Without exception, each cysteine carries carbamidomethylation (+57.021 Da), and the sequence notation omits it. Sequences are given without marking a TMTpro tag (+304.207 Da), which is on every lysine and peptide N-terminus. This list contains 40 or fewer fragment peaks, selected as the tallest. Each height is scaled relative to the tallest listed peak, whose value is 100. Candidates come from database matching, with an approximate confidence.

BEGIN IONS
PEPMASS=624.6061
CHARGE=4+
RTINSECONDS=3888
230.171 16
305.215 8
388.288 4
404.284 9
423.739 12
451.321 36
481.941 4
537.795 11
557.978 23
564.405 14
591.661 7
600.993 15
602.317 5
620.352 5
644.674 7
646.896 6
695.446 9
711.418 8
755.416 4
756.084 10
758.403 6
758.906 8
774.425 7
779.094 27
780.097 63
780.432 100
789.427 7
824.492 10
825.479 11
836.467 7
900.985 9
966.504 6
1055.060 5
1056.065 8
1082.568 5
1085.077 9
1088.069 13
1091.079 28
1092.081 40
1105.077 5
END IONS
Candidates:
- VNVKNEEIDEMIK with a sodium ion in place of a proton (+21.982 Da) (unlocalised), 90%
Organism: Mus musculus; Neutral mass: 2494.395 Da
Annotated peaks: whole tag (305.215); b(1) (404.284); y(4)^2+ (423.739); y(1) (451.321); y(6)^2+ (537.795); y(2) (564.405); y(7)^2+ (602.317); p-17^4+ (620.352); b(6)^2+ (646.896); y(3) (695.446); b(7)^2+ (711.418); b(9)^2+ (825.479); b(10)^2+ (900.985); b(11)^2+ (966.504)

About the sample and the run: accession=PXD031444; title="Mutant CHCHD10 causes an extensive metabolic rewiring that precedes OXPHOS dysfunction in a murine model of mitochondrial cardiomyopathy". Sample: Mus musculus. The sample: material: heart. Proteins were proteolysed with trypsin. The instrument in this experiment was Orbitrap Fusion Lumos; ions were fragmented by HCD.